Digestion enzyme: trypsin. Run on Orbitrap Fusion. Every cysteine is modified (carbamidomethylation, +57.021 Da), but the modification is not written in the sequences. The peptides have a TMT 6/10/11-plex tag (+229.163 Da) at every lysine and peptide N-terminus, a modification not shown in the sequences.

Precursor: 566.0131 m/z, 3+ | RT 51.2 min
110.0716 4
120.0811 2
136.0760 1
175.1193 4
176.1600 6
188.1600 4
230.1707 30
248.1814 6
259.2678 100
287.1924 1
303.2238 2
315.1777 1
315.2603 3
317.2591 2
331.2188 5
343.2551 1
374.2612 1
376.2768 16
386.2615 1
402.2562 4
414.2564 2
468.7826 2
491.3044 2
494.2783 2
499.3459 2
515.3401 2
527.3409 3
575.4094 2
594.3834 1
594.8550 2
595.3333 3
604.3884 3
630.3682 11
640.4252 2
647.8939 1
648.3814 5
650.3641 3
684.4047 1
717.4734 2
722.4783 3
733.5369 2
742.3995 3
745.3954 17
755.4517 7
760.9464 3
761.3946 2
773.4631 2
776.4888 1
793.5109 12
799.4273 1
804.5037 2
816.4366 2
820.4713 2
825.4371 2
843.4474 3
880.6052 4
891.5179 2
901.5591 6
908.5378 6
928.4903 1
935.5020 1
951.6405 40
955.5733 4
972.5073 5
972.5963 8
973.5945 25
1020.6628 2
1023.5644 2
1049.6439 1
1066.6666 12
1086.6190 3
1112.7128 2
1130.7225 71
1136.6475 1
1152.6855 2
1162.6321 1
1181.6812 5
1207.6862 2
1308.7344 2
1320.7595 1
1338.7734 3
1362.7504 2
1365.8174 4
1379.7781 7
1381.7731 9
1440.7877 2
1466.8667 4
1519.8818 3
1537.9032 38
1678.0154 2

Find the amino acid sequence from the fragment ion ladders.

From precursor m/z 566.0131 and charge 3+, the neutral mass comes to 1695.017 Da.

We read the y series from the C-terminus, starting from water plus a proton (19.018):
y1 376.2768: +357.2590 = K(+229.16)
y2 733.5369: +357.2601 = K(+229.16)
y3 880.6052: +147.0683 = F
y4 951.6405: +71.0353 = A
y5 1066.6666: +115.0261 = D
y? 1365.8174: +299.1508 = maybe L/I + W; order not shown
How far from the last y ion to MH+? 330.21 = T with the terminal +229.16

b series (read from the N-terminus; start 1.007, a proton):
b1 331.2188: +330.2115 = T with the terminal +229.16
b2 402.2562: +71.0374 = A
b3 515.3401: +113.0839 = L/I
b4 630.3682: +115.0281 = D
b5 745.3954: +115.0272 = D
b6 816.4366: +71.0412 = A
b8 1320.7595: +504.3229 = maybe F + K(+229.16); order not shown
Gap between the last b ion and the whole peptide (MH+, less water): 357.25 = K(+229.16)

The matching peptide is TALDDAFKK; 1695.018 Da is its calculated mass. The steps do not tell L from I, so the letters chosen there are not shown by the ladders.

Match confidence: very high, 99%
Peak annotations:
- y1, 376.2768
- y2, 733.5369
- y3, 880.6052
- y4, 951.6405
- y5, 1066.6666
- y7^2, 647.8939
- y8, 1365.8174
- b1, 331.2188
- b2, 402.2562
- b3, 515.3401
- b4, 630.3682
- b5, 745.3954
- b6, 816.4366
- b8, 1320.7595
- y5-NH3, 1049.6439
- a1, 303.2238
- a2, 374.2612
- F immonium, 120.0811
- tag ion, 230.1707